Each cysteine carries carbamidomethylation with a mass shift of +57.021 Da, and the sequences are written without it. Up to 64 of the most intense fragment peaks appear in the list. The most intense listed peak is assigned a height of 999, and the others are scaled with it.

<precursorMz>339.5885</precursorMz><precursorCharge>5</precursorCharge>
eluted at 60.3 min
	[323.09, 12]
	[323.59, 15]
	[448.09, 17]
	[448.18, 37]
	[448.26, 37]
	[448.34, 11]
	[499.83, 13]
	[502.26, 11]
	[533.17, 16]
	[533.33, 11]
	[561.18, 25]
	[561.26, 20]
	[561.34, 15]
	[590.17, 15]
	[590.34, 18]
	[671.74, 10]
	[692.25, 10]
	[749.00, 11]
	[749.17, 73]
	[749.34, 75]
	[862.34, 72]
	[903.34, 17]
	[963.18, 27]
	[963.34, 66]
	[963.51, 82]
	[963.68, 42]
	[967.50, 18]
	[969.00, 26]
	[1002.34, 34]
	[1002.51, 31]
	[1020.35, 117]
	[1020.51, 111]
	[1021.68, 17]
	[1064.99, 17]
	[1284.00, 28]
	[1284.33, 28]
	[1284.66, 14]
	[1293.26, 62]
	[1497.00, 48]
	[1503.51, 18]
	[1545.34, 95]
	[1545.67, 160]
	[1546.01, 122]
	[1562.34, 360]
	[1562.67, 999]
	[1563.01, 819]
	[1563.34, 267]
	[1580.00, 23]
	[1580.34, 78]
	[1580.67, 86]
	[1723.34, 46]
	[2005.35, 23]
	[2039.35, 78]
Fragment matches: b5 at 561.18; y6 at 692.25; y7 at 749.34; y8 at 862.34; y9 at 963.51; b10 at 1002.51; y10 at 1020.35; y15-H2O at 1562.67; y15 at 1580.67
Ranking:
1) LPHVNIGTIGHVDHGK (0.90)
Modifications: none | Precursor mass error: +0.1 ppm | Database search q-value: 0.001 | Protein match: Elongation factor Tu (tuf, Q6MU81) | Neutral mass: 1692.906 Da | Specificity: one end was not made by the enzyme

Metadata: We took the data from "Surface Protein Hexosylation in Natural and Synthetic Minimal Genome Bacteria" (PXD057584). The study's record names Mycoplasmoides genitalium G37 and Mycoplasma mycoides subsp. capri str. GM12. Sample conditions: strain: JCVI-Syn3A; material: membrane-enriched cell fraction; genotype: synthetic minimal genome; medium: SP4 medium with 3 mg/mL maltose; time: stationary phase; extract: trypsin/Lys-C digest, C18 cleanup. Protease: trypsin. Note that the instrument was LTQ Orbitrap Velos Pro. Fragment masses are of low resolution, good to about 0.5 m/z.